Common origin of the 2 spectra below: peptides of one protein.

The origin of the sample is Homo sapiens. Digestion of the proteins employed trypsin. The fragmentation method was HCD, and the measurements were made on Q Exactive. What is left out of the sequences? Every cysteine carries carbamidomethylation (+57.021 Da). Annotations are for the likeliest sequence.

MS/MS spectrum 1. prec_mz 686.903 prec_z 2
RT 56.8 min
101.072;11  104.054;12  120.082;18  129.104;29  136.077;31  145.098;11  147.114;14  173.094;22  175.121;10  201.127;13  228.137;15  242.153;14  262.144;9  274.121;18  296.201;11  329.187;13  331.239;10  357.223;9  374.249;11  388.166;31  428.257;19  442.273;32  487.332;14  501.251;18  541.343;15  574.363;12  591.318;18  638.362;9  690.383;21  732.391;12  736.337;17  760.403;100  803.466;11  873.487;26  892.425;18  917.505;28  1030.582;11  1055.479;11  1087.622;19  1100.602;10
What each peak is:
- y(1), 147.11
- y(7), 591.32
- y(8), 690.38
- y(9), 803.47
- y(10), 917.51
- y(11), 1030.58
- y(12), 1087.62
- b(2), 173.09
- y(1)-H2O, 129.10
- y(2)-NH3, 201.13
- a(2), 145.10
- int(ALG), 242.15
Peptide call: TALGLNLVASGGTAK [0.99]

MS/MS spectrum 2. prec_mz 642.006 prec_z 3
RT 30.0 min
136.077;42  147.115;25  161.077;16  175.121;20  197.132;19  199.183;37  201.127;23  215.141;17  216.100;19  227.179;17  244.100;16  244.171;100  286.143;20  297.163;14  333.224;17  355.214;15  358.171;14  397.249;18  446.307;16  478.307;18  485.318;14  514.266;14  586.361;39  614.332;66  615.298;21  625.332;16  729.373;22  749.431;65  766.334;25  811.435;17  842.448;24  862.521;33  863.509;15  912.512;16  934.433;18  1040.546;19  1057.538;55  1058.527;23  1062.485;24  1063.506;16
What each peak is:
- y(1), 147.12
- y(2), 244.17
- y(4), 485.32
- y(5), 586.36
- y(6), 749.43
- y(7), 862.52
- y(14)++, 811.44
- b(7), 766.33
- b(9), 934.43
- b(10), 1062.49
- a(2), 161.08
- imm Y, 136.08
Peptide call: GMNPHQTPAQLYTLQPK [0.99]

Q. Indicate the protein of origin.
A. Bifunctional purine biosynthesis protein ATIC (ATIC, P31939).

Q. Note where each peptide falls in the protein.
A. TALGLNLVASGGTAK (25-39), GMNPHQTPAQLYTLQPK (209-225).

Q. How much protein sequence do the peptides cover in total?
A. Coverage 5% (32/592 residues).